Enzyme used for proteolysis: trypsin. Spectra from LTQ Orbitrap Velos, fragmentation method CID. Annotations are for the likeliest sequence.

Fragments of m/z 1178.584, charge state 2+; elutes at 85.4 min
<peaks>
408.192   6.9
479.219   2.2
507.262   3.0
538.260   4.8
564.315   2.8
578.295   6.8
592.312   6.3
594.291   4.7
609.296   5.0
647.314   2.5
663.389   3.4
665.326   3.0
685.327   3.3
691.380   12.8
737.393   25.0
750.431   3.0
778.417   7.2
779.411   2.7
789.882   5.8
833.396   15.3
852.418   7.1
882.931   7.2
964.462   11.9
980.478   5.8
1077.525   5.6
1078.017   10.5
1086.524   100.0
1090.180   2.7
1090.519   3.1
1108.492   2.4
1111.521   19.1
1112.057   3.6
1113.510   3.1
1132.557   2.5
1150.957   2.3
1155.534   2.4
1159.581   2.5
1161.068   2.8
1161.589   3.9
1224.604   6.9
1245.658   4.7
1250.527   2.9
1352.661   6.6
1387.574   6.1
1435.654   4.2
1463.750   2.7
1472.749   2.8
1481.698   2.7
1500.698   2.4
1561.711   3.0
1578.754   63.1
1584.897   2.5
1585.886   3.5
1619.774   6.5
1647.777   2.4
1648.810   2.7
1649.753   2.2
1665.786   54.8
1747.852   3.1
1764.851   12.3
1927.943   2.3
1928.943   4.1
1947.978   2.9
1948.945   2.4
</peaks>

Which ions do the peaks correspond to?
y4 538.26
y5 609.30
y6 737.39
y7 852.42
y8 980.48
y9 1111.52
y10 1224.60
y11 1352.66
y12 1481.70
y13 1578.75
y13^2 789.88
y14 1665.79
y14^2 833.40
y15 1764.85
y15^2 882.93
y16^2 964.46
y18^2 1086.52
b5 592.31
b6 691.38
b7 778.42
b10 1132.56
b11 1245.66
b14 1619.77
y14-H2O 1647.78
y18-H2O^2 1077.53
y18-NH3^2 1078.02
a5 564.32
a6 663.39
int. PFY 408.19
int. PFYV 507.26
int. PFYVS 594.29

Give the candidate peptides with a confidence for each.
ALPFYVSPEQIMQDKAEYAR, near certain